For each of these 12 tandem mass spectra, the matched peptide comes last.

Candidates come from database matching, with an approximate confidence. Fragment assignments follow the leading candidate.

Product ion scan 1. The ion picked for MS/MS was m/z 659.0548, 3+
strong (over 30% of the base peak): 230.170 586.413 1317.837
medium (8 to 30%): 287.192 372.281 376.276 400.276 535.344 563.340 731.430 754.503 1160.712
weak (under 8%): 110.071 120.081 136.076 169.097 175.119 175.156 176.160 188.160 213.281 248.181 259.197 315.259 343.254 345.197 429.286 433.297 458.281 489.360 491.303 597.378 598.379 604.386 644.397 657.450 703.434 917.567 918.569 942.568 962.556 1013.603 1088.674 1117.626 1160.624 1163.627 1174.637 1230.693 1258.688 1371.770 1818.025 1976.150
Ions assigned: [(376.28, "y(1)+ +K[TMT6plex]"), (491.30, "y(2)+ +D"), (604.39, "y(3)+ +L"), (962.56, "y(6)+ +NML"), (1174.64, "y(8)+ +PD"), (345.20, "b(1)+ +[TMT6plex]-D"), (1013.60, "b(5)+"), (1258.69, "b(7)+ +NM"), (1371.77, "b(8)+ +L"), (1230.69, "a(7)+"), (230.17, "tag ion")]
Match: [TMT6plex]-DVK[TMT6plex]PDNMLLDK[TMT6plex] 0.90
Monoisotopic mass: 1974.1428 Da; Mass error: -0.1 ppm; Share of listed intensity explained: 18%

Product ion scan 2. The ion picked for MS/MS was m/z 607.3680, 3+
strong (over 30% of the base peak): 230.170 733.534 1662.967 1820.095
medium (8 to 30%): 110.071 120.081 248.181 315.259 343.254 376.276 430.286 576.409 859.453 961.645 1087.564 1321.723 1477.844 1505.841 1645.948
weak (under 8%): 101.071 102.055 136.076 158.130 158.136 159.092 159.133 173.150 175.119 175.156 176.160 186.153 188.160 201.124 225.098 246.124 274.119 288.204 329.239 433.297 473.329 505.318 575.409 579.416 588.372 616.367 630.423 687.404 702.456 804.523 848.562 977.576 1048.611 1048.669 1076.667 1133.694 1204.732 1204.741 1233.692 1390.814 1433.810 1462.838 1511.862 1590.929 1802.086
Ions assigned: [(376.28, "y(1)+ +K[TMT6plex]"), (733.53, "y(2)+ +K[TMT6plex]"), (848.56, "y(3)+ +D"), (961.65, "y(4)+ +L"), (1076.67, "y(5)+ +D"), (1133.69, "y(6)+ +G"), (1204.73, "y(7)+ +A"), (1390.81, "y(8)+ +W"), (1477.84, "y(9)+ +S"), (343.25, "b(1)+ +[TMT6plex]-I"), (430.29, "b(2)+ +S"), (616.37, "b(3)+ +W"), (687.40, "b(4)+ +A"), (859.45, "b(6)+ +GD"), (1087.56, "b(8)+ +LD"), (315.26, "a(1)+"), (588.37, "a(3)+"), (1820.10, "precursor+"), (159.09, "W immonium"), (230.17, "tag ion")]
Match: [TMT6plex]-ISWAGDLDK[TMT6plex]K[TMT6plex] 0.99
Monoisotopic mass: 1819.0812 Da; Mass error: +0.5 ppm; Share of listed intensity explained: 57%; Taxon: Homo sapiens

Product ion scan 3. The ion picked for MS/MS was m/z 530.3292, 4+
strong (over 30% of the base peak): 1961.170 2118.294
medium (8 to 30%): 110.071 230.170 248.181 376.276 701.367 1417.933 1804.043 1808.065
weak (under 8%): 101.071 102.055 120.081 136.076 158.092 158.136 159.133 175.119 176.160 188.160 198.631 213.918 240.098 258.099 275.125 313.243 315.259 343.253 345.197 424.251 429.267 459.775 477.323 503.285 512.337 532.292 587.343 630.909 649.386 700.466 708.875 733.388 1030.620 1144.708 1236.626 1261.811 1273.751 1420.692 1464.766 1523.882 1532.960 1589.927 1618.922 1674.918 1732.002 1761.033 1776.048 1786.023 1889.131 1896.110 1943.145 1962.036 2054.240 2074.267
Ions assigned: [(376.28, "y(1)+ +K[TMT6plex]"), (477.32, "y(2)+ +T"), (1417.93, "y(6)+"), (1532.96, "y(7)+ +D"), (1776.05, "y(9)+ +NE"), (343.25, "b(1)+ +[TMT6plex]-L"), (701.37, "b(4)+ +NED"), (700.47, "y(6)-H2O++"), (315.26, "a(1)+"), (2118.29, "precursor+"), (102.06, "E immonium"), (230.17, "tag ion")]
Match: [TMT6plex]-LNEDK[TMT6plex]PK[TMT6plex]ETK[TMT6plex] 0.90
Monoisotopic mass: 2117.2867 Da; Mass error: +0.4 ppm; Share of listed intensity explained: 35%; Taxon: Homo sapiens

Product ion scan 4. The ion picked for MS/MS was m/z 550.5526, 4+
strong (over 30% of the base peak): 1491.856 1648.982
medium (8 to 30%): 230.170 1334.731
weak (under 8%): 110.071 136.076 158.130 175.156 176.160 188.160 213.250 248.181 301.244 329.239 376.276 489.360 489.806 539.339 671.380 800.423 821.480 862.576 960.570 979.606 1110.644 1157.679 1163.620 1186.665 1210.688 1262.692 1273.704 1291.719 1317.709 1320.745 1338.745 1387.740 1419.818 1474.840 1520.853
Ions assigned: [(376.28, "y(1)+ +K[TMT6plex]"), (489.36, "y(2)+ +L"), (329.24, "b(1)+ +[TMT6plex]-V"), (960.57, "b(4)+ +C[Carbamidomethyl]K[TMT6plex]N"), (1186.67, "b(6)+ +PE"), (1273.70, "b(7)+ +S"), (1387.74, "b(8)+ +N"), (301.24, "a(1)+"), (136.08, "Y immonium"), (230.17, "tag ion")]
Match: [TMT6plex]-VC[Carbamidomethyl]K[TMT6plex]NPESNYC[Carbamidomethyl]LK[TMT6plex] 0.90
Monoisotopic mass: 2198.1796 Da; Mass error: +0.8 ppm; Share of listed intensity explained: 14%; Taxon: Homo sapiens

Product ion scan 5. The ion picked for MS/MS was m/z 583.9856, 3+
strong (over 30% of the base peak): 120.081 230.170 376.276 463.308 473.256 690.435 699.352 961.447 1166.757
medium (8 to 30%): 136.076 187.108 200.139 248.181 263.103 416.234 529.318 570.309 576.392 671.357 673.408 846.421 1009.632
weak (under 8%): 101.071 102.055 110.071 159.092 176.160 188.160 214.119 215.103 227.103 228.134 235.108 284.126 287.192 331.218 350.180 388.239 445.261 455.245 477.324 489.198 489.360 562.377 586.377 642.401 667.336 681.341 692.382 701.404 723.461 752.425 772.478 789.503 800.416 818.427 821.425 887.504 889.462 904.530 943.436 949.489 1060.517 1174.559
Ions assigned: [(376.28, "y(1)+ +K[TMT6plex]"), (463.31, "y(2)+ +S"), (576.39, "y(3)+ +L"), (690.44, "y(4)+ +N"), (789.50, "y(5)+ +V"), (904.53, "y(6)+ +D"), (287.19, "b(1)+ +[TMT6plex]-G"), (416.23, "b(2)+ +E"), (473.26, "b(3)+ +G"), (570.31, "b(4)+ +P"), (699.35, "b(5)+ +E"), (846.42, "b(6)+ +F"), (961.45, "b(7)+ +D"), (1060.52, "b(8)+ +V"), (1174.56, "b(9)+ +N"), (673.41, "y(4)-NH3+"), (772.48, "y(5)-NH3+"), (887.50, "y(6)-NH3+"), (455.25, "b(3)-H2O+"), (681.34, "b(5)-H2O+"), (943.44, "b(7)-H2O+"), (388.24, "a(2)+"), (445.26, "a(3)+"), (671.36, "a(5)+"), (818.43, "a(6)+"), (187.11, "int DV-CO"), (200.14, "int NL-CO"), (214.12, "int VN"), (215.10, "int DV"), (227.10, "int PE"), (228.13, "int NL"), (235.11, "int FD-CO"), (263.10, "int FD"), (284.13, "int EGP"), (489.20, "int PEFD"), (102.06, "E immonium"), (120.08, "F immonium"), (230.17, "tag ion")]
Match: [TMT6plex]-GEGPEFDVNLSK[TMT6plex] 0.99
Monoisotopic mass: 1748.9351 Da; Mass error: -0.1 ppm; Share of listed intensity explained: 82%; Taxon: Homo sapiens

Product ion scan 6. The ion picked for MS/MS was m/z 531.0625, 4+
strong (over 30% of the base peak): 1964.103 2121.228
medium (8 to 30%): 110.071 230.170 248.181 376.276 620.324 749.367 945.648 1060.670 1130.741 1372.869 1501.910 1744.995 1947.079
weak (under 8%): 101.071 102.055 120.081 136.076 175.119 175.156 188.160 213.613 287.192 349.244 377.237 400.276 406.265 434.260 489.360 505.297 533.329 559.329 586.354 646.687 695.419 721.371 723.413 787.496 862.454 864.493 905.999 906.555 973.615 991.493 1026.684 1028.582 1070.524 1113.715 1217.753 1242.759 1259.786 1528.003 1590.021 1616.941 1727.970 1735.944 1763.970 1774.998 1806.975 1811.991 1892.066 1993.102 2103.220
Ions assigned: [(376.28, "y(1)+ +K[TMT6plex]"), (1130.74, "y(6)+"), (1259.79, "y(7)+ +E"), (1372.87, "y(8)+ +L"), (1501.91, "y(9)+ +E"), (1616.94, "y(10)+ +D"), (1745.00, "y(11)+ +Q"), (377.24, "b(1)+ +[TMT6plex]-F"), (505.30, "b(2)+ +Q"), (620.32, "b(3)+ +D"), (749.37, "b(4)+ +E"), (862.45, "b(5)+ +L"), (991.49, "b(6)+ +E"), (1026.68, "y(5)-NH3+"), (1113.72, "y(6)-NH3+"), (1242.76, "y(7)-NH3+"), (349.24, "a(1)+"), (721.37, "a(4)+"), (2121.23, "precursor+"), (101.07, "Q immonium"), (102.06, "E immonium"), (120.08, "F immonium"), (230.17, "tag ion")]
Match: [TMT6plex]-FQDELESGK[TMT6plex]RPK[TMT6plex] 0.99
Monoisotopic mass: 2120.2198 Da; Mass error: +0.5 ppm; Share of listed intensity explained: 50%; Taxon: Homo sapiens

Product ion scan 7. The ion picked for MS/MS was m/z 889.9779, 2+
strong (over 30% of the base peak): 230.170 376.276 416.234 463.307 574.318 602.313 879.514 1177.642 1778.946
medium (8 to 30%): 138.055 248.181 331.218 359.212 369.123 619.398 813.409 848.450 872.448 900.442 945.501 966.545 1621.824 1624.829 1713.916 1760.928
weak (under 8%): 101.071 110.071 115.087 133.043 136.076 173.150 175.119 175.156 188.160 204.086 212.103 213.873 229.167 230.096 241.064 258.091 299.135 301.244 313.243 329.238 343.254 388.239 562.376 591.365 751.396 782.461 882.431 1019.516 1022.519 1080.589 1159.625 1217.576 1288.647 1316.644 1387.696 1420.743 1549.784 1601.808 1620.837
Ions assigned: [(376.28, "y(1)+ +K[TMT6plex]"), (463.31, "y(2)+ +S"), (562.38, "y(3)+ +V"), (619.40, "y(4)+ +G"), (782.46, "y(5)+ +Y"), (879.51, "y(6)+ +P"), (966.55, "y(7)+ +S"), (1080.59, "y(8)+ +N"), (1177.64, "y(9)+ +P"), (1420.74, "y(11)+ +GW"), (359.21, "b(1)+ +[TMT6plex]-E"), (416.23, "b(2)+ +G"), (602.31, "b(3)+ +W"), (813.41, "b(5)+ +PN"), (900.44, "b(6)+ +S"), (1217.58, "b(9)+ +PYG"), (1316.64, "b(10)+ +V"), (1159.63, "y(9)-H2O+"), (882.43, "b(6)-H2O+"), (331.22, "a(1)+"), (388.24, "a(2)+"), (574.32, "a(3)+"), (872.45, "a(6)+"), (1288.65, "a(10)+"), (1778.95, "precursor+"), (212.10, "int PN"), (299.14, "int PNS"), (136.08, "Y immonium"), (230.17, "tag ion")]
Match: [TMT6plex]-EGWPNSPYGVSK[TMT6plex] 0.99
Monoisotopic mass: 1777.9405 Da; Mass error: +0.4 ppm; Share of listed intensity explained: 73%; Taxon: Homo sapiens

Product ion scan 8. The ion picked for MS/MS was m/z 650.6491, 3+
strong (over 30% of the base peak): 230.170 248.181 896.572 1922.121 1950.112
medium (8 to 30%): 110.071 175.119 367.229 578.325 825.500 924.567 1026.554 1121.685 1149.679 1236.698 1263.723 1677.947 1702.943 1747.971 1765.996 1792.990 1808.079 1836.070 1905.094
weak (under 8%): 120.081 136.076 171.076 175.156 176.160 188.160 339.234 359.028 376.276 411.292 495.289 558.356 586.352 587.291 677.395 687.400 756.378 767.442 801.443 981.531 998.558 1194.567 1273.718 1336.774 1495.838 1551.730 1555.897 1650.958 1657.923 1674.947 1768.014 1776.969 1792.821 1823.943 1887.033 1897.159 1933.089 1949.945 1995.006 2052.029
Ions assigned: [(175.12, "y(1)+ +R"), (1194.57, "y(9)+"), (756.38, "b(4)+"), (1551.73, "b(10)+"), (1949.95, "precursor+"), (110.07, "H immonium"), (120.08, "F immonium"), (136.08, "Y immonium"), (230.17, "tag ion")]
Match: [TMT6plex]-AYYEFREEAYHSR 0.90
Monoisotopic mass: 1948.9271 Da; Mass error: -0.8 ppm; Share of listed intensity explained: 15%; Taxon: Homo sapiens

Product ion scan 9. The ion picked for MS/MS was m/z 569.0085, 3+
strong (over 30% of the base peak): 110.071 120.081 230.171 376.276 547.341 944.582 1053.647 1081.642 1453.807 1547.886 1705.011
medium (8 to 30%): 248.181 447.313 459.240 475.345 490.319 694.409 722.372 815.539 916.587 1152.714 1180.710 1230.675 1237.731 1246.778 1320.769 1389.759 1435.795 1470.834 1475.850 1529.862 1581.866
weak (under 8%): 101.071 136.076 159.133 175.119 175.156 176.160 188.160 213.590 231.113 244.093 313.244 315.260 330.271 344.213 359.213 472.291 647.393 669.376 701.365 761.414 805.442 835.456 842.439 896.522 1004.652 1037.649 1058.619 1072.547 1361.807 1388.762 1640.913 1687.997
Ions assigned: [(376.28, "y(1)+ +K[TMT6plex]"), (475.35, "y(2)+ +V"), (647.39, "y(4)+ +GD"), (1004.65, "y(5)+ +K[TMT6plex]"), (1246.78, "y(7)+ +LE"), (1361.81, "y(8)+ +D"), (344.21, "b(1)+ +[TMT6plex]-N"), (459.24, "b(2)+ +D"), (701.37, "b(4)+ +LE"), (1058.62, "b(5)+ +K[TMT6plex]"), (1230.68, "b(7)+ +GD"), (1705.01, "precursor+"), (230.17, "tag ion")]
Match: [TMT6plex]-NDLEK[TMT6plex]GDVK[TMT6plex] 0.90
Monoisotopic mass: 1704.0026 Da; Mass error: +0.6 ppm; Share of listed intensity explained: 26%; Taxon: Homo sapiens

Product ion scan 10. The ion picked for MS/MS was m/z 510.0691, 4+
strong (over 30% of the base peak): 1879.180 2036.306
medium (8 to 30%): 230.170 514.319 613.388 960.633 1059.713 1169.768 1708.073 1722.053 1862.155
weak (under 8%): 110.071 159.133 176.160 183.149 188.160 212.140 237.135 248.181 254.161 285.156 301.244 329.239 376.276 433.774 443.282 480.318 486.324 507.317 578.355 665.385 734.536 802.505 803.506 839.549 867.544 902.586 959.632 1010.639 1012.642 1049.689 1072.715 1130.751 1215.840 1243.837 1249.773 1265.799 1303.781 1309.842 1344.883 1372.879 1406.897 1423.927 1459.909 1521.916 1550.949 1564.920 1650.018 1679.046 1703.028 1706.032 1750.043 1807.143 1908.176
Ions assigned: [(376.28, "y(1)+ +K[TMT6plex]"), (507.32, "y(2)+ +M"), (254.16, "y(2)++"), (578.36, "y(3)+ +A"), (665.39, "y(4)+ +S"), (1059.71, "b(3)+ +[TMT6plex]-K[TMT6plex]K[TMT6plex]D"), (1130.75, "b(4)+ +A"), (1243.84, "b(5)+ +L"), (1372.88, "b(6)+ +E"), (1459.91, "b(7)+ +S"), (1215.84, "a(5)+"), (1344.88, "a(6)+"), (230.17, "tag ion")]
Match: [TMT6plex]-K[TMT6plex]K[TMT6plex]DALESAMK[TMT6plex] 0.90
Monoisotopic mass: 2036.2475 Da; Mass error: -0.1 ppm; Share of listed intensity explained: 11%; Taxon: Homo sapiens

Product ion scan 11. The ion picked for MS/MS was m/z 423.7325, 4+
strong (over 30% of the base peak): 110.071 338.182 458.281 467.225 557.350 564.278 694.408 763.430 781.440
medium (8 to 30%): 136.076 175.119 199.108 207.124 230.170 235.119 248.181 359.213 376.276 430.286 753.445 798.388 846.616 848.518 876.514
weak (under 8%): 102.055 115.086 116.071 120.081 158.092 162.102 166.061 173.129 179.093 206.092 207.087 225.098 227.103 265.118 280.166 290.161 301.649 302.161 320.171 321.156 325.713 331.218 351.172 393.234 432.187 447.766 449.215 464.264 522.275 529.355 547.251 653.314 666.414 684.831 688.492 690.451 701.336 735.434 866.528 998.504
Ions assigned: [(175.12, "y(1)+ +R"), (338.18, "y(2)+ +Y"), (467.23, "y(3)+ +E"), (564.28, "y(4)+ +P"), (701.34, "y(5)+ +H"), (351.17, "y(5)++"), (798.39, "y(6)+ +P"), (998.50, "y(8)+ +SI"), (359.21, "b(1)+ +[TMT6plex]-E"), (458.28, "b(2)+ +V"), (557.35, "b(3)+ +V"), (694.41, "b(4)+ +H"), (781.44, "b(5)+ +S"), (447.77, "b(6)++ +I"), (158.09, "y(1)-NH3+"), (320.17, "y(2)-H2O+"), (321.16, "y(2)-NH3+"), (449.22, "y(3)-H2O+"), (547.25, "y(4)-NH3+"), (763.43, "b(5)-H2O+"), (876.51, "b(6)-H2O+"), (331.22, "a(1)+"), (430.29, "a(2)+"), (529.36, "a(3)+"), (666.41, "a(4)+"), (753.45, "a(5)+"), (199.11, "int PE-CO"), (207.09, "int HS-H2O"), (207.12, "int PH-CO"), (225.10, "int HS"), (227.10, "int PE"), (235.12, "int PH"), (102.06, "E immonium"), (110.07, "H immonium"), (136.08, "Y immonium"), (230.17, "tag ion")]
Match: [TMT6plex]-EVVHSIPHPEYR 0.99
Monoisotopic mass: 1690.8994 Da; Mass error: +0.9 ppm; Share of listed intensity explained: 84%; Taxon: Homo sapiens

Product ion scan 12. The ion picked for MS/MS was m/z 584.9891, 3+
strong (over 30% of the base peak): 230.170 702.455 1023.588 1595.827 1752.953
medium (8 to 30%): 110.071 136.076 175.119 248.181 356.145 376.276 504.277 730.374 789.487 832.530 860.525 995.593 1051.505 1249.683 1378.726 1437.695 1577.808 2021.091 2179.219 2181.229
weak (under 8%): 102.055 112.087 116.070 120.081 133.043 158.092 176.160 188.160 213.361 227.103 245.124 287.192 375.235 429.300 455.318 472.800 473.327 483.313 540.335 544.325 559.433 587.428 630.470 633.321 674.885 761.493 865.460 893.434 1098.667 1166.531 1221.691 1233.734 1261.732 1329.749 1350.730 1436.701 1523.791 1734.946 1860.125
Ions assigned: [(175.12, "y(1)+ +R"), (375.24, "y(3)+ +LS"), (504.28, "y(4)+ +E"), (633.32, "y(5)+ +E"), (1249.68, "b(6)+"), (1378.73, "b(7)+ +E"), (158.09, "y(1)-NH3+"), (245.12, "y(2)-NH3+"), (1221.69, "a(6)+"), (1350.73, "a(7)+"), (1752.95, "precursor+"), (102.06, "E immonium"), (112.09, "R-NH3 immonium"), (120.08, "F immonium"), (230.17, "tag ion")]
Match: [TMT6plex]-EK[TMT6plex]EFQEELSR 0.90
Monoisotopic mass: 1751.9460 Da; Mass error: -0.3 ppm; Share of listed intensity explained: 32%; Taxon: Homo sapiens

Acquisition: Source species: Homo sapiens. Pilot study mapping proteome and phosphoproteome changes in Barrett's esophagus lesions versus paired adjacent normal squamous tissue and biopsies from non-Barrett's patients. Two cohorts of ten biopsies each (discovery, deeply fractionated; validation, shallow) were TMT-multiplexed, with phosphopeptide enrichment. Enzyme used for proteolysis: trypsin. Source instrument: Q Exactive HF-X. The software merged each recognised isotope cluster into one peak at charge 1.